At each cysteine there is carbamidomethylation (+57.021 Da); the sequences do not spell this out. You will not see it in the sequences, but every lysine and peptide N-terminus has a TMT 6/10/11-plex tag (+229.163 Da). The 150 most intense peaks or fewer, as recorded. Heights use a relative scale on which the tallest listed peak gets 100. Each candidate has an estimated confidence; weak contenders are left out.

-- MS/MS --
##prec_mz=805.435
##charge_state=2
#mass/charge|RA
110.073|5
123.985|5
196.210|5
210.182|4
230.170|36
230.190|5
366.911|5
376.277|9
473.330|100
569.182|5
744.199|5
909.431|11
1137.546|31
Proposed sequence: GYGSWEIDPK
Chance of being right: 0.80
Next best: anything else - 0.20
Ions assigned: y(1) at 376.277, y(2) at 473.330, b(6) at 909.431, b(8) at 1137.546, whole tag at 230.170

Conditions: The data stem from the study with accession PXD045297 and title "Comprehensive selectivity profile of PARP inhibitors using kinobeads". The sample analysed here came from Homo sapiens. Conditions of this sample: material: lysate mix of HEK293, K-562, HepG2 cells and placenta; method: kinobeads pull-down, TMT labelled. Protein cleavage by trypsin.